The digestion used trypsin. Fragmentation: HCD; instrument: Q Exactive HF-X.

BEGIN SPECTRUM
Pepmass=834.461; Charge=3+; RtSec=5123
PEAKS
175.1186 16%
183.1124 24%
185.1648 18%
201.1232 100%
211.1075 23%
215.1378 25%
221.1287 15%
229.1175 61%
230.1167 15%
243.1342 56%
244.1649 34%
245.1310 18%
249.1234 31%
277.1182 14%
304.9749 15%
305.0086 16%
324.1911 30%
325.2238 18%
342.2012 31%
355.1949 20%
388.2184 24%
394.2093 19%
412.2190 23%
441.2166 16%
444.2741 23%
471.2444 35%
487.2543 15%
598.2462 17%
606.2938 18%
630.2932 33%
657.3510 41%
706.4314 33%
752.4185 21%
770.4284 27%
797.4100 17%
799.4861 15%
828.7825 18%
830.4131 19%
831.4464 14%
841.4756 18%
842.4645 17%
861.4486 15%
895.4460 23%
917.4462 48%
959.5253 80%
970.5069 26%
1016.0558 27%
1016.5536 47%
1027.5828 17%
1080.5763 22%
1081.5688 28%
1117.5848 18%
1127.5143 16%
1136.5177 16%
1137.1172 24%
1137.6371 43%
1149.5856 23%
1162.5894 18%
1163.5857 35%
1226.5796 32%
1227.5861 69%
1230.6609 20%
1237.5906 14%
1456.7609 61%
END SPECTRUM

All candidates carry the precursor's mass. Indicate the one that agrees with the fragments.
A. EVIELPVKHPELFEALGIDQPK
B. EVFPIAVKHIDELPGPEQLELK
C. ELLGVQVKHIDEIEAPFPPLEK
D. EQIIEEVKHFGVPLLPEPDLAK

Best fit: A
The matched b and y ions number 18 for A, 3 for B, 1 for C and 0 for D.

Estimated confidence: 99%
Explained peaks:
  201.1232 a2+
  211.1075 b2-H2O+
  215.1378 internal IE-CO
  229.1175 b2+
  243.1342 internal IE
  244.1649 y2+
  249.1234 internal FE-CO
  277.1182 internal FE
  324.1911 b3-H2O+
  325.2238 internal PVK
  342.2012 b3+
  355.1949 y3-NH3+
  471.2444 b4+
  487.2543 y4+
  657.3510 y6+
  752.4185 y7-H2O+
  770.4284 y7+
  797.4100 y14++
  828.7825 p-NH3+++
  841.4756 y8+
  861.4486 y15++
  959.5253 y17++
  970.5069 y9+
  1016.0558 y18++
  1016.5536 y18++ iso1
  1027.5828 b9-H2O+
  1080.5763 y19++
  1117.5848 y10+
  1137.1172 y20++
  1230.6609 y11+
  1456.7609 y13+